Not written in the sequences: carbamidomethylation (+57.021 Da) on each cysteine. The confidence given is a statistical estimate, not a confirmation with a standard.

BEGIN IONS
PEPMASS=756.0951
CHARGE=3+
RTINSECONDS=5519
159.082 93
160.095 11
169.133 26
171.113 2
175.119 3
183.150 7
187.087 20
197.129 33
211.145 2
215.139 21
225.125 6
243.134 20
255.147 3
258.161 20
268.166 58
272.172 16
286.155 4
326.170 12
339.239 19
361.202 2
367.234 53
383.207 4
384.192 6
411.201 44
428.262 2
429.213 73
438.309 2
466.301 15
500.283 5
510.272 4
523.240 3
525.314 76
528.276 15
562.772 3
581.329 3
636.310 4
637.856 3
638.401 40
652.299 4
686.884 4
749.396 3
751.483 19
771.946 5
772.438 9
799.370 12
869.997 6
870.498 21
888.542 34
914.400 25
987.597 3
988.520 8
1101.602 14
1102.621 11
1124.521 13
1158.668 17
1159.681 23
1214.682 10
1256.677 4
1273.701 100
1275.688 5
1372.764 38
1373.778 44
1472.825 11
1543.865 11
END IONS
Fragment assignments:
| m/z | ion |
|---|---|
| 175.119 | y1 +R |
| 272.172 | y2 +P |
| 428.262 | y4 +GV |
| 525.314 | y5 +P |
| 638.401 | y6 +L |
| 751.483 | y7 +I |
| 888.542 | y8 +H |
| 987.597 | y9 +V |
| 1158.668 | y11 +GN |
| 1273.701 | y12 +N(deam) |
| 1372.764 | y13 +V |
| 686.884 | y13^2+ |
| 771.946 | y15^2+ +AV |
| 869.997 | y17^2+ +PV |
| 243.134 | b2 +EL |
| 429.213 | b3 +W |
| 528.276 | b4 +V |
| 255.147 | y2-17 |
| 1256.677 | y12-17 |
| 225.125 | b2-18 |
| 411.201 | b3-18 |
| 510.272 | b4-18 |
| 749.396 | b14-18^2+ |
| 215.139 | a2 |
| 169.133 | VP-28 internal |
| 171.113 | VA internal |
| 183.150 | LP-28 internal |
| 197.129 | VP internal |
| 211.145 | LP internal |
| 258.161 | WV-28 internal |
| 268.166 | PVA internal |
| 286.155 | WV internal |
| 367.234 | VPVA internal |
| 383.207 | WVP internal |
| 466.301 | PVAVV internal |
| 581.329 | PVAVVN(deam) internal |
| 1159.681 | y11 13C |
| 1373.778 | y13 13C |
Hits:
- ELWVPVAVVN(deam)GNVHILPGVPR (confidence 0.95)
Modifications: deamidation on N10 | Chemical formula: C106H168N28O27 | Precursor error: +0.0 ppm | Bond coverage: 15 of 20 | Organism: Sordaria macrospora | Measured neutral mass: 2265.263 Da

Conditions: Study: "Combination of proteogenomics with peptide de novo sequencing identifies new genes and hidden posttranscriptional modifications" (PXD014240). Sample from Sordaria macrospora. Recorded for this sample: strain: R19027 (wild type); genotype: wild type; genome: PRJNA391581; material: mycelium; time: 7 days; medium: BMM liquid medium; method: trypsin digestion, pH 8. The peptides result from digestion with trypsin.